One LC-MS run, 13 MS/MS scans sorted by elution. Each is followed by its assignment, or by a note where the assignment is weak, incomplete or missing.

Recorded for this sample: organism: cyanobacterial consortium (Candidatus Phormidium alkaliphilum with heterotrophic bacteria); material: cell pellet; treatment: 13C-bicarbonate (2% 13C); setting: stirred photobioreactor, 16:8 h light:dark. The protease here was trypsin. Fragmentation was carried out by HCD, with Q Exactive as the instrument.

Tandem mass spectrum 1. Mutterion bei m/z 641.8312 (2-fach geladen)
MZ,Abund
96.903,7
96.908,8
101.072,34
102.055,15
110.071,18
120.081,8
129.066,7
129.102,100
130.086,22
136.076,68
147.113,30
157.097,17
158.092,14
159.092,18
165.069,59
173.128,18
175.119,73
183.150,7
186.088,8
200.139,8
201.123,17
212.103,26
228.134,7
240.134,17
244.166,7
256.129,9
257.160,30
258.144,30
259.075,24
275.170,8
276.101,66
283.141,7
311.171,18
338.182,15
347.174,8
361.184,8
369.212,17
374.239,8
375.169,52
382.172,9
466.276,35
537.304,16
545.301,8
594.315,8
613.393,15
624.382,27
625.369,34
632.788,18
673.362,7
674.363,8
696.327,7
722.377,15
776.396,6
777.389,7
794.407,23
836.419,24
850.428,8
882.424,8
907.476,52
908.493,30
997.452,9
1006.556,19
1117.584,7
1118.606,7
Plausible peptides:
- M[+15.9949]QVIQEYVQK via the M+1 peak (0.99)
Cleavages seen: 7 of 9
Identified fragments:
147.113,y1+
275.170,y2+
374.239,y3+
537.304,y4+
794.407,y6+
1006.556,y8+
276.101,b2+
375.169,b3+
129.102,y1-H2O+
130.086,y1-NH3+
257.160,y2-H2O+
258.144,y2-NH3+
776.396,y6-H2O+
1117.584,y9-NH3+
212.103,b2-CH4SO+
259.075,b2-NH3+
311.171,b3-CH4SO+
347.174,a3+
101.072,Imm-Q
102.055,Imm-E
136.076,Imm-Y

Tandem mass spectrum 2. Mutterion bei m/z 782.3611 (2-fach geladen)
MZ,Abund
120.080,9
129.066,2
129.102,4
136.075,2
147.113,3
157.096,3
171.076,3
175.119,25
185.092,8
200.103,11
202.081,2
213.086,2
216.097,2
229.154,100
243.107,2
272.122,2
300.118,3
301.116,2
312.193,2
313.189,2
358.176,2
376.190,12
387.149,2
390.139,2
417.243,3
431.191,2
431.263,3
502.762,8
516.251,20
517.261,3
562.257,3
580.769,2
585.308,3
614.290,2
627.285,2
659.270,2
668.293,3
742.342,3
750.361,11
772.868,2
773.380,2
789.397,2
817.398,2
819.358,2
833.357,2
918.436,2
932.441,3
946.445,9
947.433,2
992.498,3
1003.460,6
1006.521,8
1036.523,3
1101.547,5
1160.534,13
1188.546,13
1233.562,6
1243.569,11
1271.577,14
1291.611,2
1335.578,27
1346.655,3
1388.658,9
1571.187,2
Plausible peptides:
- SGGGTRPGFEGGQM[+15.9949]PL (0.80)
Identified fragments:
229.154,y2+
376.190,y3+
202.081,b3+
516.251,b6+
817.398,b9+
946.445,b10+
1003.460,b11+
1188.546,b13+
1335.578,b14+
668.293,b14++
312.193,y3-CH4SO+
1271.577,b14-CH4SO+
789.397,a9+
750.361,precursor-CH4SO++
216.097,internal GGT
243.107,internal GGQ
431.191,internal PGFE
120.080,Imm-F

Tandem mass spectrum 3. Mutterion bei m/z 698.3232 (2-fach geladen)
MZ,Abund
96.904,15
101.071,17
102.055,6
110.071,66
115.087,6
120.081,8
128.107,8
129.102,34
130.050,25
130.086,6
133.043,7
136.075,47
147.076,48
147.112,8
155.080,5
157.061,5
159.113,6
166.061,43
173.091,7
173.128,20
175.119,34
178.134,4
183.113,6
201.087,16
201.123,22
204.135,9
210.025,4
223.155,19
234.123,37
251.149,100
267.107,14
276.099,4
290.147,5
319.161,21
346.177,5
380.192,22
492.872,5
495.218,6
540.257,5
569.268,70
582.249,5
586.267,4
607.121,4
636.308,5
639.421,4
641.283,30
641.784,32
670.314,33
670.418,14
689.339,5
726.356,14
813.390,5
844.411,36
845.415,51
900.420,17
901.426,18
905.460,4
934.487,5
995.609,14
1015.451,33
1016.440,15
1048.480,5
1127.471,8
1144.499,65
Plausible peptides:
- IHEDSSVSSMFR via the M+1 peak (0.99)
Cleavages seen: 8 of 11
Identified fragments:
175.119,y1+
540.257,y4+
726.356,y6+
813.390,y7+
900.420,y8+
1015.451,y9+
1144.499,y10+
641.283,y11++
251.149,b2+
380.192,b3+
495.218,b4+
582.249,b5+
1127.471,y10-NH3+
223.155,a2+
102.055,Imm-E
110.071,Imm-H
120.081,Imm-F
641.784,y11++ isotope
901.426,y8+ isotope

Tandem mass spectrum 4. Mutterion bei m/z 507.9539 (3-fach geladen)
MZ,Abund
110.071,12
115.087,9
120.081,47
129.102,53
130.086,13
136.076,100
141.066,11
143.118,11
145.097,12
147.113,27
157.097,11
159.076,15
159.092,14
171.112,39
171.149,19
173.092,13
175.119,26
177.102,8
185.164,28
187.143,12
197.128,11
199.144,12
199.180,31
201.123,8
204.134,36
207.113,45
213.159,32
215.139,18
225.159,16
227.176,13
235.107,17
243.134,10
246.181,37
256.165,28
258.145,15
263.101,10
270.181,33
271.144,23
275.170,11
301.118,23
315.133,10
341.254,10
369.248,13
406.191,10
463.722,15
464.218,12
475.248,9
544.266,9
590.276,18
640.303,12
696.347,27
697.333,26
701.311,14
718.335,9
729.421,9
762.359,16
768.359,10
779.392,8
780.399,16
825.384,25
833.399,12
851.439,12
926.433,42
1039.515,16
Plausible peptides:
- IGVVLLTGAGPHSDGK via the M+1 peak (0.99)
Cleavages seen: 11 of 15
Identified fragments:
147.113,y1+
204.134,y2+
406.191,y4+
640.303,y6+
768.359,y8+
825.384,y9+
926.433,y10+
463.722,y10++
1039.515,y11+
171.112,b2+
270.181,b3+
369.248,b4+
129.102,y1-H2O+
130.086,y1-NH3+
143.118,a2+
341.254,a4+
256.165,internal GVV
110.071,Imm-H

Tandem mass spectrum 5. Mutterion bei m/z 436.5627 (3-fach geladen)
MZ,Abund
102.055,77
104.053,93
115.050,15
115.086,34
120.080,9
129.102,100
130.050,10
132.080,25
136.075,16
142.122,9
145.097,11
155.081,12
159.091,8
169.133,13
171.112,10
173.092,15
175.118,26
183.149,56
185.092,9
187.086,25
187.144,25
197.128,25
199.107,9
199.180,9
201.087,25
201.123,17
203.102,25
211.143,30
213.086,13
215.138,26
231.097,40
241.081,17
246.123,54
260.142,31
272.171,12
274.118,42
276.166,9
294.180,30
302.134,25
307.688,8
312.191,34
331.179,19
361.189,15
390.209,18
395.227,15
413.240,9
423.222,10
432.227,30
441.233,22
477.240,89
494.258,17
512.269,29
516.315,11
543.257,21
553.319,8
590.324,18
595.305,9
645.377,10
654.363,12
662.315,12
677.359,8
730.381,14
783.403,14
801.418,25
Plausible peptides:
- SWLTAGTLSNTR via the M+1 peak (0.99)
Cleavages seen: 6 of 11
Identified fragments:
175.118,y1+
276.166,y2+
390.209,y3+
477.240,y4+
590.324,y5+
274.118,b2+
730.381,y7-H2O+
801.418,y8-H2O+
246.123,a2+
159.091,Imm-W

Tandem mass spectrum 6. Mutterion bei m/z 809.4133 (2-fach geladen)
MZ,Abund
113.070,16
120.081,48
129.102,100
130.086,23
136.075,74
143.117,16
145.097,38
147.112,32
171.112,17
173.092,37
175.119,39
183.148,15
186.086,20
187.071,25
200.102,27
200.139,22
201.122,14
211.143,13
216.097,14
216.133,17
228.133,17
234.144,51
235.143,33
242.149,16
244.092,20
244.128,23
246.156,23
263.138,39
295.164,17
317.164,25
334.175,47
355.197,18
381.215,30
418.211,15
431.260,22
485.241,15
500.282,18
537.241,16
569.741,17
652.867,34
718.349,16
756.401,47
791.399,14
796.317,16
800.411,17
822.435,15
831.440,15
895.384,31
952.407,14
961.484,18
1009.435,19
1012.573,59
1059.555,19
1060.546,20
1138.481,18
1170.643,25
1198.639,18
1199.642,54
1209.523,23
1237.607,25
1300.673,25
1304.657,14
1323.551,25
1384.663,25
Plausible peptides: unidentified

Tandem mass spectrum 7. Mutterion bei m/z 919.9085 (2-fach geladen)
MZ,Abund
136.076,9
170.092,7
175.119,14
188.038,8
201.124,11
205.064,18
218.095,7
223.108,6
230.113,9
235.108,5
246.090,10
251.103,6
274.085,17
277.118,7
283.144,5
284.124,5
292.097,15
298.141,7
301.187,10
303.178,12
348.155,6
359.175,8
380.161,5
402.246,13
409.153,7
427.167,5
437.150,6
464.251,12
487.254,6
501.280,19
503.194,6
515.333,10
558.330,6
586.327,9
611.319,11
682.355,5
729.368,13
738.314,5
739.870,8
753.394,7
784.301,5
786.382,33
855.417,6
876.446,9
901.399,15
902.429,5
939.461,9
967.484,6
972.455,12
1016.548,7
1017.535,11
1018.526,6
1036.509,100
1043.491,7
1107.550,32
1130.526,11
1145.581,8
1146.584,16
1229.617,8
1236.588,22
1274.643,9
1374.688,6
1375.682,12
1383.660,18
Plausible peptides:
- GM[+15.9949]SYFEAPGEAAFYGPK via the M+1 peak (0.99)
Cleavages seen: 12 of 16
Identified fragments:
301.187,y3+
464.251,y4+
611.319,y5+
682.355,y6+
753.394,y7+
939.461,y9+
1036.509,y10+
1107.550,y11+
1236.588,y12+
1383.660,y13+
205.064,b2+
292.097,b3+
274.085,b3-H2O+
437.150,b4-H2O+
738.314,b7-CH4SO+
784.301,b7-H2O+
223.108,internal SY-CO
251.103,internal SY
277.118,internal FE
284.124,internal PGE
298.141,internal EAP
348.155,internal FEA
136.076,Imm-Y

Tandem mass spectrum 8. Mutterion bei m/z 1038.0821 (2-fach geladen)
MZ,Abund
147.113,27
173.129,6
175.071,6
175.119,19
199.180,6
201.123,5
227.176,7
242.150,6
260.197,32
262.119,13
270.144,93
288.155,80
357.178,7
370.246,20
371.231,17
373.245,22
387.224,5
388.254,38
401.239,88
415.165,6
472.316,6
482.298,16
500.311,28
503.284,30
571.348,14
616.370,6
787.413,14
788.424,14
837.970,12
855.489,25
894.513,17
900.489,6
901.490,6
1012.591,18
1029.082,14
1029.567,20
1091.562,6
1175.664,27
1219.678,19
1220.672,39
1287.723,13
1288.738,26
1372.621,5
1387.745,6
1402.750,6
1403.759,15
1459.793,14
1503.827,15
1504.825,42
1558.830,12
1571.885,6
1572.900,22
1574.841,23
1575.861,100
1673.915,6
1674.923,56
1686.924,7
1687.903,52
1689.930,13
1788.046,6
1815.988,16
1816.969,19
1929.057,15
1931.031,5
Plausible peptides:
- SSLLVATDIYRPAAIDQLK via the M+1 peak (0.99)
Cleavages seen: 15 of 18
Identified fragments:
147.113,y1+
260.197,y2+
388.254,y3+
503.284,y4+
616.370,y5+
855.489,y8+
1287.723,y11+
1402.750,y12+
1503.827,y13+
1574.841,y14+
1673.915,y15+
175.071,b2+
288.155,b3+
401.239,b4+
500.311,b5+
571.348,b6+
787.413,b8+
900.489,b9+
1219.678,b11+
1387.745,b13+
1571.885,b15+
1686.924,b16+
370.246,y3-H2O+
371.231,y3-NH3+
270.144,b3-H2O+
482.298,b5-H2O+
373.245,a4+
472.316,a5+
1029.082,precursor-NH3++
173.129,internal SL-CO
199.180,internal LL-CO
201.123,internal SL
227.176,internal LL
242.150,internal QL
357.178,internal IDQ
901.490,b9+ isotope
1220.672,b11+ isotope
1403.759,y12+ isotope
1504.825,y13+ isotope
1572.900,b15+ isotope
1674.923,y15+ isotope

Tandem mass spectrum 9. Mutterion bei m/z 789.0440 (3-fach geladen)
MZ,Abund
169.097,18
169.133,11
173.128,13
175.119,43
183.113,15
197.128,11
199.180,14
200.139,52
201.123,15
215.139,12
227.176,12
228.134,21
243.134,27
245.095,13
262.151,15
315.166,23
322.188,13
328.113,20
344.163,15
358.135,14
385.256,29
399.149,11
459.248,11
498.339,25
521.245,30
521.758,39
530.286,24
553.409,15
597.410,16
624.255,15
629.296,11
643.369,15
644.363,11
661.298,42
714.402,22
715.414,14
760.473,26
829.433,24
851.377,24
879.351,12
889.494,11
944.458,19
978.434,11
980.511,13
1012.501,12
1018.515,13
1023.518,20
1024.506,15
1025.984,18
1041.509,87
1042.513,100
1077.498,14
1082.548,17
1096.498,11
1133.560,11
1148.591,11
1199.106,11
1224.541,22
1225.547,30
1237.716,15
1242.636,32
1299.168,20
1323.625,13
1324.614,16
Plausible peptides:
- NLGWNHDPFEVPEDALAHFR via the M+1 peak (0.85)
Cleavages seen: 8 of 19
Identified fragments:
175.119,y1+
322.188,y2+
459.248,y3+
530.286,y4+
643.369,y5+
714.402,y6+
829.433,y7+
228.134,b2+
200.139,a2+

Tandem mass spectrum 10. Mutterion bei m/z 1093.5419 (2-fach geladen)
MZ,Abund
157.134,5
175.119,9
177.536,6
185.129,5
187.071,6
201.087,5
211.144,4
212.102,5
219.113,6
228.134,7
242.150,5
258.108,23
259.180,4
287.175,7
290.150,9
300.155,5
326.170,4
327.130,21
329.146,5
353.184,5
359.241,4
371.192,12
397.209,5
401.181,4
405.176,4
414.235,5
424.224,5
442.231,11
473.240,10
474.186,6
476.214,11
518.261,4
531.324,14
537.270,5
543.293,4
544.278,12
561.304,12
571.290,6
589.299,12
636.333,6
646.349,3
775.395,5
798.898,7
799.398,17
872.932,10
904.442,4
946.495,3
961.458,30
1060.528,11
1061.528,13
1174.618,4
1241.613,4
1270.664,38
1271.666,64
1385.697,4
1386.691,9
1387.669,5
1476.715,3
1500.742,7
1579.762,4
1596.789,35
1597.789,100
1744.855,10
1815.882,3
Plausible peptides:
- ALGEAFPN[+0.9840]DPIVGEEDATALR (0.75)
- ALGEAFPNDPIVGEEDATALR via the M+1 peak (0.10)
Either deamidation, or the instrument picked a heavier isotope.
Identified fragments for the first candidate:
175.119,y1+
359.241,y3+
531.324,y5+
646.349,y6+
775.395,y7+
904.442,y8+
961.458,y9+
1060.528,y10+
1270.664,y12+
1385.697,y13+
1597.789,y15+
799.398,y15++
1744.855,y16+
872.932,y16++
1815.882,y17+
185.129,b2+
242.150,b3+
371.192,b4+
442.231,b5+
589.299,b6+
1579.762,y15-H2O+
353.184,b4-H2O+
424.224,b5-H2O+
571.290,b6-H2O+
157.134,a2+
414.235,a5+
561.304,a6+
187.071,internal GE
201.087,internal EA
211.144,internal PI
219.113,internal AF
258.108,internal GEA
300.155,internal LGE
326.170,internal DPI
405.176,internal GEAF
1061.528,y10+ isotope

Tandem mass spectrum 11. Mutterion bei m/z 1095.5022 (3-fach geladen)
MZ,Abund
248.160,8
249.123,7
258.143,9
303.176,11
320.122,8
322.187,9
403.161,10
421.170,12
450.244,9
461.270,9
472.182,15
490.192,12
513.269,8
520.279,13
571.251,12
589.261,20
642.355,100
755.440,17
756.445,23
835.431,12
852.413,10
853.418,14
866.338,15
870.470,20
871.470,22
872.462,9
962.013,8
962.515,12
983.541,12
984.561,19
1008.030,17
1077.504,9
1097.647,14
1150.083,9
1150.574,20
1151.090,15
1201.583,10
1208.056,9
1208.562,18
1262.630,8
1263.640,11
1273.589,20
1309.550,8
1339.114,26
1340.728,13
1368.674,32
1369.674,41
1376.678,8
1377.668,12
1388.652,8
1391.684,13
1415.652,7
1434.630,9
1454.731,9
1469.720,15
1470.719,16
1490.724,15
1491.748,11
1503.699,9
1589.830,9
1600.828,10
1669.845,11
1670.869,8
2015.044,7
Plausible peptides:
- NGFTSVMMDGSLEEDAKTPASFEYN[+0.9840]VNVTK via the M+2 peak (0.80)
Identified fragments:
248.160,y2+
461.270,y4+
1201.583,y10+
1369.674,y12+
1470.719,y13+
1669.845,y15+
835.431,y15++
1150.574,y21++
1208.056,y22++
1273.589,y23++
1339.114,y24++
1388.652,y25++
403.161,b4-NH3+
490.192,b5-NH3+
589.261,b6-NH3+
1208.562,y22++ isotope

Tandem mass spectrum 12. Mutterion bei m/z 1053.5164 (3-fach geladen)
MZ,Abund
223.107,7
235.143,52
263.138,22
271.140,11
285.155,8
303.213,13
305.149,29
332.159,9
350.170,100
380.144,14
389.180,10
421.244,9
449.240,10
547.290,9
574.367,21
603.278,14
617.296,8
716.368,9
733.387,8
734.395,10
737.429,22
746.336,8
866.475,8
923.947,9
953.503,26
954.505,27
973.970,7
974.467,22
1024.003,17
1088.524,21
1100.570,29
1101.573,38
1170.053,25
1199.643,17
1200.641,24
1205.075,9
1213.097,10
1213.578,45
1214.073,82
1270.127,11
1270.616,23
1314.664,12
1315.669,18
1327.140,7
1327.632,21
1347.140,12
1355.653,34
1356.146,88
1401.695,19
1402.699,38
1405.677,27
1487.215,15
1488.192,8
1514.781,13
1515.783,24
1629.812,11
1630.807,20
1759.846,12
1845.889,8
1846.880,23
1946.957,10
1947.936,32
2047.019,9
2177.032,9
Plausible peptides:
- SVYVGNLSYEVTSEDLSDVFSEYGTIKR via the M+1 peak (0.95)
Cleavages seen: 16 of 27
Identified fragments:
303.213,y2+
574.367,y5+
737.429,y6+
866.475,y7+
953.503,y8+
1100.570,y9+
1199.643,y10+
1314.664,y11+
1401.695,y12+
1514.781,y13+
1629.812,y14+
1845.889,y16+
1946.957,y17+
973.970,y17++
350.170,b3+
449.240,b4+
733.387,b7+
332.159,b3-H2O+
603.278,b6-NH3+
716.368,b7-NH3+
421.244,a4+
271.140,internal VGN
285.155,internal GNL
380.144,internal SYE
734.395,b7+ isotope
954.505,y8+ isotope
974.467,y17++ isotope
1101.573,y9+ isotope
1200.641,y10+ isotope
1315.669,y11+ isotope
1402.699,y12+ isotope
1515.783,y13+ isotope
1630.807,y14+ isotope
1846.880,y16+ isotope

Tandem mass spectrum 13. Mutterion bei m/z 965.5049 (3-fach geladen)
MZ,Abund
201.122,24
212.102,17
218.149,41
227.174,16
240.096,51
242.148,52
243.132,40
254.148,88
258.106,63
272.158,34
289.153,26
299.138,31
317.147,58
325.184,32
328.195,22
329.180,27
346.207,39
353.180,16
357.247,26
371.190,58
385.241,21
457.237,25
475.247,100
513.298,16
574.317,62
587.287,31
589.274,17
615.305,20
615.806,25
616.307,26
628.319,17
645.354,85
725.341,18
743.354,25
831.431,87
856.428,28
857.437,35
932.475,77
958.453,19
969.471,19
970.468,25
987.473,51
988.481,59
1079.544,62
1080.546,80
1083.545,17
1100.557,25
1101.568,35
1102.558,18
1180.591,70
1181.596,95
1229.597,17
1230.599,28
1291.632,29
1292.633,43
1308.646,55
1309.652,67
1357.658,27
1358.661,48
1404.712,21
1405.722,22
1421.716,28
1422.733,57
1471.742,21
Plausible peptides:
- LSALQDDLMLEQILQ[+0.9840]TFTWAVEKAK via the M+2 peak (0.90)
Cleavages seen: 12 of 24
Identified fragments:
218.149,y2+
201.122,b2+
272.158,b3+
385.241,b4+
513.298,b5+
628.319,b6+
743.354,b7+
856.428,b8+
987.473,b9+
1100.557,b10+
1229.597,b11+
1357.658,b12+
1292.633,y11-NH3+
1405.722,y12-NH3+
1181.596,y20-H2O++
254.148,b3-H2O+
725.341,b7-H2O+
969.471,b9-H2O+
357.247,a4+
329.180,internal EKA
353.180,internal LEQ-H2O
371.190,internal LEQ
857.437,b8+ isotope
970.468,b9-H2O+ isotope
988.481,b9+ isotope
1101.568,b10+ isotope
1230.599,b11+ isotope
1358.661,b12+ isotope